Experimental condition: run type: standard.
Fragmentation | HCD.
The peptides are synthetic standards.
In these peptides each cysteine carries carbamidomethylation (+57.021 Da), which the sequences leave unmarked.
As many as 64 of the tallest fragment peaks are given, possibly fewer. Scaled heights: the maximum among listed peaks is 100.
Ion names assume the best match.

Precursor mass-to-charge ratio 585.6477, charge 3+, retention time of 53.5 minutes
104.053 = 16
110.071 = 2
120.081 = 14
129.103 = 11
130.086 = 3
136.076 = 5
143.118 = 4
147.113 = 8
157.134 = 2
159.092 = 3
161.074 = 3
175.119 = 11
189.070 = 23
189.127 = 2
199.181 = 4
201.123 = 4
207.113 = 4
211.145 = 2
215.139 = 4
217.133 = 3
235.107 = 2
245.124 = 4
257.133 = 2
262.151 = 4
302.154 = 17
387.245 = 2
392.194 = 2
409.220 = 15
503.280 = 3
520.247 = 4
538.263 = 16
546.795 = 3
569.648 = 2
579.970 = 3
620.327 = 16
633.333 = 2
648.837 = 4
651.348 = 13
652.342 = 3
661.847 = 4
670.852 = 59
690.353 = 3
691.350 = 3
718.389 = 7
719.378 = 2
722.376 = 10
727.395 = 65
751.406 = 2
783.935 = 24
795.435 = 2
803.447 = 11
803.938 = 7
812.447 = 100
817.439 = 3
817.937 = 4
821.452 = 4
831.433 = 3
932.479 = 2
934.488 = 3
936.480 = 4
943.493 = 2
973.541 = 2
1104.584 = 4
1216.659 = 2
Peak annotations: 812.447 = y14 2+; 727.395 = y12 2+; 670.852 = y11 2+; 783.935 = y13 2+; 189.070 = b2; 302.154 = b3; 620.327 = y10 2+; 104.053 = immonium M; 538.263 = y4; 409.220 = y3; 120.081 = immonium F; 651.348 = y5; 803.447 = y7-H2O; 175.119 = y1; 803.938 = y14-NH3 2+; 718.389 = y12-H2O 2+; 821.452 = y7; 1104.584 = b10; 207.113 = internal FS-CO; 936.480 = y8; 661.847 = y11-H2O 2+; 245.124 = y2-NH3; 262.151 = y2; 215.139 = internal LT; 520.247 = y4-H2O; 934.488 = b8; 161.074 = a2; 546.795 = y9 2+; 579.970 = precursor-NH3 3+; 392.194 = y3-NH3; 633.333 = y5-H2O; 235.107 = internal FS
Candidate: MGLLTFRDVAIEFSR (0.99)
Mods: none; Formula: C79H127N21O22S; Calculated monoisotopic mass: 1753.9185 Da; Mass error: +1.6 ppm; Explained intensity: 81%; Cleavages seen: 13 of 14; Precursor neutral mass: 1753.921 Da